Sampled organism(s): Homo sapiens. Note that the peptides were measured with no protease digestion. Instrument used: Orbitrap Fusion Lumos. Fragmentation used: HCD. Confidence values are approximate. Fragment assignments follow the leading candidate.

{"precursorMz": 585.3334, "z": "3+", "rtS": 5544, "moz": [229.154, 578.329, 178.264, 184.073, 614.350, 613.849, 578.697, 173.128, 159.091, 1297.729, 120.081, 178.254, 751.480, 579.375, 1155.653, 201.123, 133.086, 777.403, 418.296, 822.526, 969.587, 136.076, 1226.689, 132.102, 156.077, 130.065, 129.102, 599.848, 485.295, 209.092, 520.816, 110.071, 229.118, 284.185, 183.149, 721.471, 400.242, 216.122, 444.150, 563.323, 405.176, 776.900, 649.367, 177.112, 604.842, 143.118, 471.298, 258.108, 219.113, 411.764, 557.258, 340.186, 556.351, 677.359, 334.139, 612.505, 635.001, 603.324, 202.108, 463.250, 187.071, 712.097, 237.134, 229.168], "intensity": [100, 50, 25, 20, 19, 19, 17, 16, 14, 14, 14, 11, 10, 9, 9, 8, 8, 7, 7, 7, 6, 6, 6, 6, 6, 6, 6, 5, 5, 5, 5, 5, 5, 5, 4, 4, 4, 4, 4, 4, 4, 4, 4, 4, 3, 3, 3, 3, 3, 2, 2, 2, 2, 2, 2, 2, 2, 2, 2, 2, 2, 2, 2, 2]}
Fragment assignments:
y2: 229.154
b11^2+: 578.329
b12^2+ 13C: 614.350
b12^2+: 613.849
b13: 1297.729
F immonium: 120.081
b7: 751.480
b11: 1155.653
int(VE-CO): 201.123
b8: 822.526
b9: 969.587
b12: 1226.689
y1: 132.102
b9^2+: 485.295
b10^2+: 520.816
int(VE): 229.118
int(AFAD): 405.176
b13^2+: 649.367
b12-H2O^2+: 604.842
int(ADA): 258.108
int(AF): 219.113
b8^2+: 411.764
y3-H2O: 340.186
int(FAD): 334.139
int(AD): 187.071
What it could be:
  TPLARIVAFADAAVEPI, 99%
Precursor error: +0.5 ppm
Intensity explained: 57%
Bonds covered: 9 of 16
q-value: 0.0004
Source protein: Acetyl-CoA acetyltransferase, mitochondrial (ACAT1, P24752)
Species: Homo sapiens
Precursor neutral mass: 1752.978 Da
Order not shown by the fragments: T1-V7, V14-E15